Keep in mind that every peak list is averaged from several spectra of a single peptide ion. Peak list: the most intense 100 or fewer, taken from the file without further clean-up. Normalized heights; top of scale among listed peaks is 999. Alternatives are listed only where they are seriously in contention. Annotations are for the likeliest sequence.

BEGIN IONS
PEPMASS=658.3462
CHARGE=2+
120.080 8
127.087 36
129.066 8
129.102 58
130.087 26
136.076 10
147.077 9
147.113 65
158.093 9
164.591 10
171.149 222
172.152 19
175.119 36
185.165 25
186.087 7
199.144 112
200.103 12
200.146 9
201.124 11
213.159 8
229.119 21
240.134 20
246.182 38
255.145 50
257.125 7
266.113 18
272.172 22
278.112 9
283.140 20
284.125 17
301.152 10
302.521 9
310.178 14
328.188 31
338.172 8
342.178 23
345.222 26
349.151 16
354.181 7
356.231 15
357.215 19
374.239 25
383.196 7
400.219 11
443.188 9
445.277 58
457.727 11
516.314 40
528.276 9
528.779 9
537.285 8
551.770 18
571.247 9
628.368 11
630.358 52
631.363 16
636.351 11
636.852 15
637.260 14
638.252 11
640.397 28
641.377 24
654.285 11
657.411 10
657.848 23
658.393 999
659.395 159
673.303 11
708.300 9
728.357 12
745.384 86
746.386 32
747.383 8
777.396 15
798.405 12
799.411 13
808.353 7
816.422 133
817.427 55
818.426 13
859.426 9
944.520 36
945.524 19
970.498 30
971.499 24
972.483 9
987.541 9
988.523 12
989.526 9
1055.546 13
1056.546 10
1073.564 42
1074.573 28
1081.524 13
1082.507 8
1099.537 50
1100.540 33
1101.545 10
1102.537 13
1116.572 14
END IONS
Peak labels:
171.149,a(2)
816.422,y(8)
199.144,b(2)
745.384,y(7)
147.113,y(1)
129.102,y(1)-18
445.277,y(4)
817.427,y(8) iso1
630.358,y(6)
1099.537,y(10)-18
516.314,y(5)
246.182,y(2)
1100.540,y(10)-18 iso1
746.386,y(7) iso1
328.188,b(3)
970.498,y(9)-18
130.087,y(1)-17
374.239,y(3)
971.499,y(9)-18 iso1
229.119,internal-VE
172.152,a(2) iso1
357.215,y(3)-17
631.363,y(6) iso1
356.231,y(3)-18
310.178,b(3)-18
818.426,y(8) iso2
799.411,y(8)-18 iso1
1102.537,y(10)-18 iso3
798.405,y(8)-18
728.357,y(7)-17
200.103,internal-AQ
201.124,internal-VE-28
1101.545,y(10)-18 iso2
200.146,b(2) iso1
158.093,internal-NA-28
747.383,y(7) iso2
186.087,internal-NA
257.125,internal-NAA
Assignment: VVEK[Carboxy]ADNAAQVK
Conf.: very high, 99%
Mods: carboxylation on K4
Chemical formula: C55H94N16O21
Calculated mass: 1314.6779 Da
Matched intensity: 40%
Bond coverage: 10 of 11

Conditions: The sample under study is from Escherichia coli. Fragmentation mode: HCD.